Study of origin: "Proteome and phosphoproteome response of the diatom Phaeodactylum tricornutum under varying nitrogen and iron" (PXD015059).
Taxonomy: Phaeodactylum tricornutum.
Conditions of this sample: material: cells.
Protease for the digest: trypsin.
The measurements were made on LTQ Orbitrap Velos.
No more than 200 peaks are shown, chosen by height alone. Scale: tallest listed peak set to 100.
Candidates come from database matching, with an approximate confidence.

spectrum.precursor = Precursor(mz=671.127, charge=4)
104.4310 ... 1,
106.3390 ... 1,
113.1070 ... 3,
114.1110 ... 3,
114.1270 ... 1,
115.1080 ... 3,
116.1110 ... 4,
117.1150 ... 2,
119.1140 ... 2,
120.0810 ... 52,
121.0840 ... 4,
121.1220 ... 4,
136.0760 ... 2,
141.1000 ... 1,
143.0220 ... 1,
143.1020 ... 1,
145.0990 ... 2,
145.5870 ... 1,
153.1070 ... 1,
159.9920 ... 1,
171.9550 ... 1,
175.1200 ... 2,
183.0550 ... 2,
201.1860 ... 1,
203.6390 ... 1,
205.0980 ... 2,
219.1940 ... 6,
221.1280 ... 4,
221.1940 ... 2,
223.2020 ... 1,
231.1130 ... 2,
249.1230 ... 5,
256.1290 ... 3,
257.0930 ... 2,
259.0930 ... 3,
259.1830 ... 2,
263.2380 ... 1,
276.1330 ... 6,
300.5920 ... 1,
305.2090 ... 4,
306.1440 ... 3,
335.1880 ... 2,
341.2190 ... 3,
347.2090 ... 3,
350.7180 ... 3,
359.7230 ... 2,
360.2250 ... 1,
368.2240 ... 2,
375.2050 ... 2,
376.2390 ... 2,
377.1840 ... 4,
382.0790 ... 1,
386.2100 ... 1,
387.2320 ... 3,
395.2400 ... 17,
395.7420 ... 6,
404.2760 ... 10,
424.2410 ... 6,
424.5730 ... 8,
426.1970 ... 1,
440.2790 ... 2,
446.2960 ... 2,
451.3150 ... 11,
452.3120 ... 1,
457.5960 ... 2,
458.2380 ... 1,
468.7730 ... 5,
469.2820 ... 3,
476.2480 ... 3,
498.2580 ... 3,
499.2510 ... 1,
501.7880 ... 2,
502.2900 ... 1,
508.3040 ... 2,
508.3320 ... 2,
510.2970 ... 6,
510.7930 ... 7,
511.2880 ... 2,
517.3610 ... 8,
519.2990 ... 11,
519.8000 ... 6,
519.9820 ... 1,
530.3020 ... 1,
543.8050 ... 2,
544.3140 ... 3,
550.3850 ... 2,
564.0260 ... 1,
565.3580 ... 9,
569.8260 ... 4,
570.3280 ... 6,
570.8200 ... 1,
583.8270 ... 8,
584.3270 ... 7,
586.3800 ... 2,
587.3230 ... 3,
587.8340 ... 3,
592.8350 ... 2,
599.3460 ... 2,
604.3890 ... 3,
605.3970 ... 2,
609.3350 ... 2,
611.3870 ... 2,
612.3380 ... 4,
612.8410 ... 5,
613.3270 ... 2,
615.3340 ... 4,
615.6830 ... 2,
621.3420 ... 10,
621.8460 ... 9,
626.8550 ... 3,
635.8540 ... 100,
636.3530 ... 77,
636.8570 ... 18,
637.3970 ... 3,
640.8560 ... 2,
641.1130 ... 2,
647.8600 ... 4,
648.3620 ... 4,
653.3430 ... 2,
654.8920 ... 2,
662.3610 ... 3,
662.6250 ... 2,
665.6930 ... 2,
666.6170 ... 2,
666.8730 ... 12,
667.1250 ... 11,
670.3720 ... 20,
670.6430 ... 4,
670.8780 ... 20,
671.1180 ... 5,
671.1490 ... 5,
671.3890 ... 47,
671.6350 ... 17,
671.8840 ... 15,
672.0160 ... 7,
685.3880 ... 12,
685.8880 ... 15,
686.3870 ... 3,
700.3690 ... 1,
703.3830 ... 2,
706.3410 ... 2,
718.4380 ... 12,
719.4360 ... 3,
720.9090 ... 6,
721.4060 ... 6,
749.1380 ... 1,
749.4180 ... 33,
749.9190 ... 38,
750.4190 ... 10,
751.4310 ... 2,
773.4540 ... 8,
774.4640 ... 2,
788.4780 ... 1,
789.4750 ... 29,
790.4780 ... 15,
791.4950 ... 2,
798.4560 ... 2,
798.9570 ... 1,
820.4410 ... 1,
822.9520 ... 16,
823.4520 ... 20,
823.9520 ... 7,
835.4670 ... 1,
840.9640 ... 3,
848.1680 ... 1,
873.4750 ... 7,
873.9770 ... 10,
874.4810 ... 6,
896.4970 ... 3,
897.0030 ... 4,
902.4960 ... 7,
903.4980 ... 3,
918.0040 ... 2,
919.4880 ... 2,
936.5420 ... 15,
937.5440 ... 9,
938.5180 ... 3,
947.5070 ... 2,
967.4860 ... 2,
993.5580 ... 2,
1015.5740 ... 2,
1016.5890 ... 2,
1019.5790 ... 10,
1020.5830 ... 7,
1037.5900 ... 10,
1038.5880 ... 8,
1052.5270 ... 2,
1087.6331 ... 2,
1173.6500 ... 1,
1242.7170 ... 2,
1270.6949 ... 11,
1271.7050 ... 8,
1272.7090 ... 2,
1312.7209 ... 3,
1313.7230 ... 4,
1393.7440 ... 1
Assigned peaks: 451.3150 -> y1+ +K(+304.21) | 508.3320 -> y2+ +G | 565.3580 -> y3+ +G | 773.4540 -> y5+ +HA | 387.2320 -> y5++ | 902.4960 -> y6+ +E | 1015.5740 -> y7+ +I | 508.3040 -> y7++ | 543.8050 -> y8++ +A | 1173.6500 -> y9+ +S | 587.3230 -> y9++ | 1270.6949 -> y10+ +P | 635.8540 -> y10++ | 424.2410 -> y10+++ | 685.3880 -> y11++ +V | 720.9090 -> y12++ +A | 749.4180 -> y13++ +G | 822.9520 -> y14++ +F | 873.4750 -> y15++ +T | 404.2760 -> b1+ +(+304.21)-V | 517.3610 -> b2+ +L | 604.3890 -> b3+ +S | 718.4380 -> b4+ +N | 789.4750 -> b5+ +A | 936.5420 -> b6+ +F | 1037.5900 -> b7+ +T | 1312.7209 -> b10+ +FGA | 626.8550 -> y10-H2O++ | 586.3800 -> b3-H2O+ | 1019.5790 -> b7-H2O+ | 666.6170 -> precursor-H2O++++ | 666.8730 -> precursor-NH3++++ | 205.0980 -> internal-FG | 221.1280 -> internal-FT-CO | 231.1130 -> internal-FT-H2O | 249.1230 -> internal-FT | 256.1290 -> internal-PSA | 276.1330 -> internal-FGA | 306.1440 -> internal-TFG | 305.2090 -> whole tag | 113.1070 -> reporter | 114.1110 -> reporter | 115.1080 -> reporter | 116.1110 -> reporter | 117.1150 -> reporter | 119.1140 -> reporter | 121.1220 -> reporter | 424.5730 -> y10+++ iso1 | 605.3970 -> b3+ iso1 | 636.3530 -> y10++ iso1 | 636.8570 -> y10++ iso2 | 667.1250 -> precursor-NH3++++ iso1 | 685.8880 -> y11++ iso1 | 686.3870 -> y11++ iso2 | 719.4360 -> b4+ iso1 | 721.4060 -> y12++ iso1 | 749.9190 -> y13++ iso1 | 750.4190 -> y13++ iso2 | 774.4640 -> y5+ iso1 | 790.4780 -> b5+ iso1 | 823.4520 -> y14++ iso1 | 823.9520 -> y14++ iso2 | 873.9770 -> y15++ iso1 | 874.4810 -> y15++ iso2 | 903.4980 -> y6+ iso1 | 937.5440 -> b6+ iso1 | 1020.5830 -> b7-H2O+ iso1 | 1038.5880 -> b7+ iso1 | 1271.7050 -> y10+ iso1 | 1272.7090 -> y10+ iso2 | 1313.7230 -> b10+ iso1
Suggested sequence: (+304.21)-VLSNAFTFGAVPSAIEHAGGK(+304.21), 99%
PTMs: an iTRAQ 8-plex tag on the N-terminus and an iTRAQ 8-plex tag on K21
Theoretical neutral mass: 2680.4798 Da
Bond coverage: 19 of 20
Neutral mass: 2680.479 Da